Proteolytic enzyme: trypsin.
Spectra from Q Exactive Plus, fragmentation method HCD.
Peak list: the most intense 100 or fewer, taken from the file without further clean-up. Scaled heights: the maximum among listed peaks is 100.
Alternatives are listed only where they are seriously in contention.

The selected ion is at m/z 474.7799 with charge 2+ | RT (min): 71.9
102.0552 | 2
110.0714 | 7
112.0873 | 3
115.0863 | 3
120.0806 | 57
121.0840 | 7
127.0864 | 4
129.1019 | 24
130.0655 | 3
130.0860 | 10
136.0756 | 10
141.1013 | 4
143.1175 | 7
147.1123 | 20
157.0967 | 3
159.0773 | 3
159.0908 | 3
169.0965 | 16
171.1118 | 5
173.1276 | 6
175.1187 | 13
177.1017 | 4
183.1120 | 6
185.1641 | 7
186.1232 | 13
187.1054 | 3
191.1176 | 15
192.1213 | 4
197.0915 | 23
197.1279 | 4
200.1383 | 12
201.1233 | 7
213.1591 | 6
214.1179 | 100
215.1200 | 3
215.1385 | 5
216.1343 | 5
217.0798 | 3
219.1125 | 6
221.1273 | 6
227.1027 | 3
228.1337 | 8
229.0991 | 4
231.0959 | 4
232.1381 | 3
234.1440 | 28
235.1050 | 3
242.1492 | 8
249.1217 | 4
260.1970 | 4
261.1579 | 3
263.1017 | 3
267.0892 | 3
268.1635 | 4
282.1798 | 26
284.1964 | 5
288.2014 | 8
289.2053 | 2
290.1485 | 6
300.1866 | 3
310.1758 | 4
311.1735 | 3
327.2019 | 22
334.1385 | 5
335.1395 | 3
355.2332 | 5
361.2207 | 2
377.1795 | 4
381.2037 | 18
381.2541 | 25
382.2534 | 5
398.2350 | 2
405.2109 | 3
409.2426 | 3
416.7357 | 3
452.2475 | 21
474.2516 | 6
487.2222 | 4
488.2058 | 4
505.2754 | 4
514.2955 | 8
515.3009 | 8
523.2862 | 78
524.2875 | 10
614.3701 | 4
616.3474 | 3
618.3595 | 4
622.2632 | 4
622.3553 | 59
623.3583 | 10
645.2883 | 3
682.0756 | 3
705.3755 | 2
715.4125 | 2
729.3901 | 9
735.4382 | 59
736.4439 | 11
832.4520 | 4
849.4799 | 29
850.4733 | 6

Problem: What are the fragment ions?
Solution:
y1: 147.1123
y2: 234.1440
y4: 452.2475
y5: 523.2862
y6: 622.3553
y7: 735.4382
y8: 849.4799
b2: 214.1179
b3: 327.2019
b7: 715.4125
y1-H2O: 129.1019
y1-NH3: 130.0860
y2-H2O: 216.1343
y5-H2O: 505.2754
y8-NH3: 832.4520
b2-NH3: 197.0915
b3-NH3: 310.1758
b4-NH3: 409.2426
a2: 186.1232
internal VA-CO: 143.1175
internal VA: 171.1118
internal LV-CO: 185.1641
internal AF-CO: 191.1176
internal NL-CO: 200.1383
internal LV: 213.1591
internal AF: 219.1125
internal NL: 228.1337
internal FS: 235.1050
internal VAA: 242.1492
internal LVA: 284.1964
internal AAF: 290.1485
internal LVAA: 355.2332
internal AAFS: 377.1795
imm F: 120.0806
imm F isotope: 121.0840
internal AF-CO isotope: 192.1213
b2 isotope: 215.1200
y5 isotope: 524.2875
y6 isotope: 623.3583
y7 isotope: 736.4439

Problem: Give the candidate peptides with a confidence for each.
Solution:
1) VNLVAAFSK - high, 99%

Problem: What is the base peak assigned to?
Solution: At m/z 214.1179 the ion is b2, which denotes the first 2 residues (VN), charge 1+.

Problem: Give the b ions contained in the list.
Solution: b2, b3 and b7.

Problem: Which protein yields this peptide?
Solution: Probable alanine--tRNA ligase, chloroplastic (AXG93_1864s1150, A0A176WPA5), residues 916 to 924; it is shared, with other genes numbering 1.